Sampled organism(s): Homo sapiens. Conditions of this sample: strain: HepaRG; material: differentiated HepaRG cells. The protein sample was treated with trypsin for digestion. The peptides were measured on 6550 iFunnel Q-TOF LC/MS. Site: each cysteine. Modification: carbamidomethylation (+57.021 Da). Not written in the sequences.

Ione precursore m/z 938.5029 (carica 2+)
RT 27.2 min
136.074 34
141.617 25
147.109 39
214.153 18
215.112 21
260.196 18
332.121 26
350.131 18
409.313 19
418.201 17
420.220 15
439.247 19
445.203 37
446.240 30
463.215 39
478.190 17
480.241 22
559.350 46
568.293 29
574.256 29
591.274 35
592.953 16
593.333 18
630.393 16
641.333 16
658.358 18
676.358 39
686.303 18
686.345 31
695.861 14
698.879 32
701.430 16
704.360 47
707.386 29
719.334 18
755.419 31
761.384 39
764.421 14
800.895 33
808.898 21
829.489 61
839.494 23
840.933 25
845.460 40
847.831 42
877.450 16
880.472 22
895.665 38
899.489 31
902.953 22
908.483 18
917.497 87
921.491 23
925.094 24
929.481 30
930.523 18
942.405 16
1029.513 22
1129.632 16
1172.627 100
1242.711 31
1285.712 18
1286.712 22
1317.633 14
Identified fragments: 147.109 (y1 +K); 260.196 (y2 +L); 559.350 (y4 +QK(carb)); 630.393 (y5 +A); 701.430 (y6 +A); 829.489 (y7 +Q); 930.523 (y8 +T); 1172.627 (y11 +GAN); 1285.712 (y12 +I); 707.386 (y13^2 +Q); 845.460 (y15^2 +YL); 350.131 (b3 +EGY); 463.215 (b4 +L); 591.274 (b5 +Q); 704.360 (b6 +I); 761.384 (b7 +G); 1317.633 (b13); 808.898 (b15^2 +QK(carb)); 698.879 (y13-NH3^2); 755.419 (y14-NH3^2); 332.121 (b3-H2O); 445.203 (b4-H2O); 574.256 (b5-NH3); 686.345 (b6-H2O); 1029.513 (b10-H2O); 676.358 (a6); 929.481 (prec-H2O^2); 136.074 (Y immonium); 1286.712 (y12 13C)
Proposed peptide: EGYLQIGANTQAAQK(carb)LK
Estimated confidence: 0.85
Could also be: other (0.15)
Formula: C81H134N24O27
Precursor error: +3.3 ppm
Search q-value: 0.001
Protein match: Liver carboxylesterase 1 (CES1, P23141)
Location: 524-540